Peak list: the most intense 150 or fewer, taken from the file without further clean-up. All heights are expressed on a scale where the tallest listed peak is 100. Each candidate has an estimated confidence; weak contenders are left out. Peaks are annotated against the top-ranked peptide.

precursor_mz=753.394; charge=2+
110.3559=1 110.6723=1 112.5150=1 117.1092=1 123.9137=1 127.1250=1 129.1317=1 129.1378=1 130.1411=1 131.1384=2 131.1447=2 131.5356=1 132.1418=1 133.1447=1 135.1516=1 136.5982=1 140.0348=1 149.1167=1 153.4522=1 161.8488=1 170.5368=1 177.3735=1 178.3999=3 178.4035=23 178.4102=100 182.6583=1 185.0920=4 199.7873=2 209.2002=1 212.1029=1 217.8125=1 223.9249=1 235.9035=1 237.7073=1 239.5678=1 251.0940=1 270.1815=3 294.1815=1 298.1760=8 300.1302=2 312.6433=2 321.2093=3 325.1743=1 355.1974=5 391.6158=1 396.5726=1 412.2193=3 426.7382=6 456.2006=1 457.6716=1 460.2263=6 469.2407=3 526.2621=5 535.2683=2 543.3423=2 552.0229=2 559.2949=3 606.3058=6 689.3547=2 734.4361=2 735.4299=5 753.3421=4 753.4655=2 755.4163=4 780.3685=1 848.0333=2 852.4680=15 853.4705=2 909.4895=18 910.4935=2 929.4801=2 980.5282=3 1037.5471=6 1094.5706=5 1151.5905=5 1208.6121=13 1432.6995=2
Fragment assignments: y4 (412.22) | y5 +G (469.24) | y6 +G (526.26) | b6 (755.42) | b7 +P (852.47) | b7++ (426.74) | b8 +G (909.49) | b9 +A (980.53) | b10 +G (1037.55) | b11 +G (1094.57) | reporter ion (127.13) | reporter ion (129.13) | reporter ion (129.14) | reporter ion (130.14) | reporter ion (131.14) | reporter ion (131.14) | reporter ion (132.14) | reporter ion (133.14) | reporter ion (135.15) | b7 13C (853.47) | b8 13C (910.49)
Match: (+304.21)-GAGAGHPGAGGAQPP [55%]

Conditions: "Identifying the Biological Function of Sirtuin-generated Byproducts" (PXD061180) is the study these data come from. Sample source (organism): Homo sapiens. Sample conditions: strain: HCT116; material: cell lysate; extract: soluble fraction after 48-58 °C heat gradient; multiplexed treatments: water control, O-acetyl-ADP-ribose, ADP-ribose, nicotinamide, NAD, AMP (1 mM each). Proteins were digested with trypsin. The fragmentation method was HCD, and the measurements were made on Orbitrap Fusion Lumos.